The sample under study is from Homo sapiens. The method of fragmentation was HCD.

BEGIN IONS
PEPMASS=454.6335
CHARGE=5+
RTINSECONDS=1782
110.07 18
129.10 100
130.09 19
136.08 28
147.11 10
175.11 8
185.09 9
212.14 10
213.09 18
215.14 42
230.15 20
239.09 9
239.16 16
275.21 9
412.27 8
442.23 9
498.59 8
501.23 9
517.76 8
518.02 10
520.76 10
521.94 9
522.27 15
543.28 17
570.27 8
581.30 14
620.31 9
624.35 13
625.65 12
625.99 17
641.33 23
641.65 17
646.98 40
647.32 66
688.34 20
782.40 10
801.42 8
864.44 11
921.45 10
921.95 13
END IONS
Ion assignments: y1 = 147.11 | y2 = 275.21 | y3 = 412.27 | y5 = 688.34 | y6 = 801.42 | y13 2+ = 782.40 | y13 3+ = 521.94 | y15 2+ = 921.45 | y16 3+ = 646.98 | b5 = 543.28 | y1-H2O = 129.10 | y1-NH3 = 130.09 | y5-CH4SO = 624.35 | y8-NH3 2+ = 520.76 | y10-NH3 2+ = 641.33 | b2-H2O = 185.09 | a2 = 175.11 | int(TKPD) = 442.23 | Imm-H = 110.07 | Imm-Y = 136.08 | y13 3+ isotope = 522.27 | y16 3+ isotope = 647.32 | y15 2+ isotope = 921.95
Interpretation: TTKPDYAGHQLQQIM(ox)EHKK
Est. probability: 99%
Modified residues: oxidation on M15
Molecular formula: C98H157N29O31S
Theoretical neutral mass: 2268.1321 Da
Intensity explained: 66%
Bonds covered: 9 of 18
Protein's organism: Homo sapiens